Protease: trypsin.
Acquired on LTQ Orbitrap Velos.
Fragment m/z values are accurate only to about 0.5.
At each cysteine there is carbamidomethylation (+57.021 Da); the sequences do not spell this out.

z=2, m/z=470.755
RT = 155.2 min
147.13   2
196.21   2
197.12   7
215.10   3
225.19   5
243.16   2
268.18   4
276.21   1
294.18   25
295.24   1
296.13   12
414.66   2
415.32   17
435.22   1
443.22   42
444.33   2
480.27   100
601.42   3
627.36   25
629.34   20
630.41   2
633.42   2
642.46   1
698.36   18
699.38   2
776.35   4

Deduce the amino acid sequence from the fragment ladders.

The precursor appears at m/z 470.755 with charge 2+; its neutral mass is 939.495 Da.

y ions, from the C-terminus, starting at water plus a proton (19.018):
y1 147.13: +128.11 = K/Q
y2 294.18: +147.05 = F
y3 480.27: +186.09 = W
y4 627.36: +147.09 = F
y5 698.36: +71.00 = A
Going from the last y ion to the whole peptide (MH+): 242.14 = a gap that could be E + L/I, or K/Q + N

From these steps alone: [242.14]AFWF(K/Q).

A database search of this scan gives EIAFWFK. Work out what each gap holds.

EI weighs 242.127, for the gap of 242.14.
Calculated mass 939.485 Da; observed 939.495 Da.

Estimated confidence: 0.99
Marked peaks: y1 147.13; y2 294.18; y3 480.27; y4 627.36; y5 698.36; b2 243.16; y2-H2O 276.21; b2-H2O 225.19; b3-H2O 296.13; b4-H2O 443.22; b5-H2O 629.34; b6-H2O 776.35; a2 215.10; b4-H2O iso1 444.33; b5-H2O iso1 630.41; y5 iso1 699.38